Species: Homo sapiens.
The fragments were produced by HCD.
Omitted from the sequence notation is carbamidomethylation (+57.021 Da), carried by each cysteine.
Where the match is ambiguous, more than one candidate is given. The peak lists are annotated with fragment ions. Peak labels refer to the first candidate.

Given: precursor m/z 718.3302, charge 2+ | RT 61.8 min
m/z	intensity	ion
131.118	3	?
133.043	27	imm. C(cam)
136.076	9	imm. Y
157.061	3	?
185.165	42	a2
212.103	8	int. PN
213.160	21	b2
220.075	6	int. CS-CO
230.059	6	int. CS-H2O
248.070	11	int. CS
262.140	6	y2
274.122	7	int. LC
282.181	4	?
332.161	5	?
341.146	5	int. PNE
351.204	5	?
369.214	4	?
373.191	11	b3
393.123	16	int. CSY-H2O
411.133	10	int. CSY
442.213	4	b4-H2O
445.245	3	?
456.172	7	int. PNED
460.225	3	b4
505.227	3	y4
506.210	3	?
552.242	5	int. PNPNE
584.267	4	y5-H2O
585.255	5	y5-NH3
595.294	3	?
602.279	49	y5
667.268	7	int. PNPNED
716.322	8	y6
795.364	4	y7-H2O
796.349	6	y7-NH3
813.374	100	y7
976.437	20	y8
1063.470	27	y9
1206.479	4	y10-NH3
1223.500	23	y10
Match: VLCSYPNPNEDK [99%]
Modified residues: only the fixed ones | Formula: C61H94N16O22S | Monoisotopic mass: 1434.6449 Da | Precursor error: +0.6 ppm | Bonds covered: 8 of 11 | From protein: Transmembrane protein 192 (TMEM192, Q8IY95) | Protein positions: 70-81